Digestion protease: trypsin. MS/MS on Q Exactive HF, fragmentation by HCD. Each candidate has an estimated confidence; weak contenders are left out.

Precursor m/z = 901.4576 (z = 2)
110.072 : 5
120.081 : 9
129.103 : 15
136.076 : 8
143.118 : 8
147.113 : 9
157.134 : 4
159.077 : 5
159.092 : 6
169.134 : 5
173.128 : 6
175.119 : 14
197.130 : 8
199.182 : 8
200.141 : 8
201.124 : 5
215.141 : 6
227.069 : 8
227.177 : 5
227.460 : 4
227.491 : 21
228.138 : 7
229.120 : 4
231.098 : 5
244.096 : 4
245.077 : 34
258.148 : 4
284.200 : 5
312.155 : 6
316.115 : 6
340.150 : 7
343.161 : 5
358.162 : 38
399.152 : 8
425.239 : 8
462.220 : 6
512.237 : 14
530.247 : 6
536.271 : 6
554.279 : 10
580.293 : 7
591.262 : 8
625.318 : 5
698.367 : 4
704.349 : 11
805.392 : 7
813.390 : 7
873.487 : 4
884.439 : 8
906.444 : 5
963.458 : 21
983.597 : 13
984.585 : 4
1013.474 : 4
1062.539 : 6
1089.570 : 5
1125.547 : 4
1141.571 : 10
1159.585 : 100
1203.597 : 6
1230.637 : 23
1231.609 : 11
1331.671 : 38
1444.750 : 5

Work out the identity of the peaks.
y1 147.11; y4 462.22; y5 591.26; y6 704.35; y7 805.39; y8 906.44; y9 963.46; y10 1062.54; y11 1159.59; y11(2+) 580.29; y12 1230.64; y13 1331.67; y14 1444.75; b2 245.08; b3 358.16; y1-H2O 129.10; y2-H2O 258.15; y11-H2O 1141.57; b2-H2O 227.07; b3-H2O 340.15; b5-H2O 554.28; b6-H2O 625.32; GT internal 159.08; PV-CO internal 169.13; PV internal 197.13; LI-CO internal 199.18; DL-CO internal 201.12; IT internal 215.14; LI internal 227.18; DL internal 229.12; EDA internal 316.12

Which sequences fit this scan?
  EDLITAPVGTTLEDAEK 99%

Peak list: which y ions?
y1, y4, y5, y6, y7, y8, y9, y10, y11, y12, y13 and y14.

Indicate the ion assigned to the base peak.
What appears at m/z 1159.585 is y11, namely the last 11 residues (PVGTTLEDAEK), charge 1+.